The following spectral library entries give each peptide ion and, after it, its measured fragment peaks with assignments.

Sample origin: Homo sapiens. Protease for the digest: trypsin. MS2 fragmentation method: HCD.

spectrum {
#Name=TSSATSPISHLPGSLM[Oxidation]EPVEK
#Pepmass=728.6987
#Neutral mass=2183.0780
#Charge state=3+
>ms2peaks
159.078 ... 59 = internal-SA
161.093 ... 474 = a2
169.134 ... 57 = internal-PV-CO
171.077 ... 218 = b2-H2O
175.119 ... 99
187.145 ... 198
189.088 ... 342 = b2
197.129 ... 58 = internal-PV
201.124 ... 77 = internal-IS
215.140 ... 94
225.100 ... 77 = internal-SH
240.099 ... 141
240.135 ... 66
242.114 ... 89 = internal-PGS
251.151 ... 86 = internal-HL
258.109 ... 267 = b3-H2O
258.145 ... 114 = y2-H2O
276.156 ... 115 = y2
298.178 ... 58 = internal-SPI
311.136 ... 95
326.170 ... 56 = internal-EPV
329.147 ... 228 = b4-H2O
338.184 ... 144 = internal-ISH
347.156 ... 56 = b4
369.226 ... 84
382.190 ... 73
435.236 ... 97 = internal-PISH
472.278 ... 375 = y4
548.321 ... 191 = internal-PISHL
551.778 ... 230 = y10(2+)
601.327 ... 71 = y5
623.321 ... 58
631.276 ... 97 = internal-PGSLM[Oxidation]E
635.352 ... 136
720.380 ... 58
736.405 ... 131
748.368 ... 80 = y6
763.378 ... 112
781.397 ... 76
793.441 ... 65 = y15-CH4SO(2+)
793.938 ... 81 = y15-CH4SO(2+) iso1
807.441 ... 60
825.440 ... 170 = y15(2+)
825.934 ... 231
868.950 ... 108 = y16(2+)
869.454 ... 145 = y16(2+) iso1
876.472 ... 70
887.979 ... 58
894.471 ... 161
916.480 ... 58
919.478 ... 88 = y17(2+)
919.976 ... 172 = y17(2+) iso1
954.494 ... 77
954.988 ... 110 = b19(2+)
966.518 ... 78
967.014 ... 109
998.512 ... 151 = y19(2+)
999.013 ... 245 = y19(2+) iso1
1000.001 ... 58
1005.497 ... 86 = y9
1038.549 ... 428 = y10-CH4SO
1084.547 ... 64 = y10-H2O
1102.548 ... 999 = y10
1215.626 ... 125 = y11
}
Match confidence: 99%